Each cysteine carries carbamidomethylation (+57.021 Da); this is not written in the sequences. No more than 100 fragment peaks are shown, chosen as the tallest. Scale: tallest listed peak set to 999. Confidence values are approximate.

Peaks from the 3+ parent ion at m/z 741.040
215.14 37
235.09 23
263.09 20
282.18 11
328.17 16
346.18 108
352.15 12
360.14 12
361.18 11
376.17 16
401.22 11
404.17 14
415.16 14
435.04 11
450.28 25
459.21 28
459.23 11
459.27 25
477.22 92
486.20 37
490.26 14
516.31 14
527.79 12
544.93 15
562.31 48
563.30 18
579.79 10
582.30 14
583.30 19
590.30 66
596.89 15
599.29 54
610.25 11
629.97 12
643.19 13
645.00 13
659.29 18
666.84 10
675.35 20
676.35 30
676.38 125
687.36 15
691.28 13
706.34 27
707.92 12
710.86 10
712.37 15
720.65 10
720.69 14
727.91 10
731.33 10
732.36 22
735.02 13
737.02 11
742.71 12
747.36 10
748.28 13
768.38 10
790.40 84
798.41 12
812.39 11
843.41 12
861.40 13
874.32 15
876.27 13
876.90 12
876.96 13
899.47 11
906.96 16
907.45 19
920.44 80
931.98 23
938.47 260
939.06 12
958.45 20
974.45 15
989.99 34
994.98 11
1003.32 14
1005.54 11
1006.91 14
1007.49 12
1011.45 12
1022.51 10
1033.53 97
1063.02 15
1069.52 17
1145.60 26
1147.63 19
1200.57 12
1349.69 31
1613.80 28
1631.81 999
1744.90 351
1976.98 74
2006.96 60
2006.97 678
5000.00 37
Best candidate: TLMMLPADMALIEDPEFRK
Est. probability: 99%
Chemical formula: C98H161N23O29S3
Monoisotopic mass: 2220.0993 Da
Share of listed intensity explained: 72%
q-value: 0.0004
Measured neutral mass: 2220.098 Da
Explained peaks: y14 (1631.81), y17 (2006.97), y15 (1744.90), y16 2+ (938.47), y5 (676.38), b3 (346.18), y8 (1033.53), b4 (477.22), y7 (920.44), b5 (590.30), internal PADMAL (599.29), y4-NH3 (562.31), b2 (215.14), internal PADMA (486.20), b4-H2O (459.21), y14-H2O (1613.80), y3 (450.28), internal MM-CO (235.09), y12 2+ (732.36), internal MM (263.09), b3-H2O (328.17), internal LMM (376.17), b6 (687.36), y17-H2O 2+ (994.98)

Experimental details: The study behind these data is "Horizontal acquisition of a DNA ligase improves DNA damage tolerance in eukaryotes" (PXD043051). organism=Adineta vaga. Recorded for this sample: material: whole animal soluble protein extract. Proteins were subjected to digestion with trypsin. Source instrument: timsTOF Pro.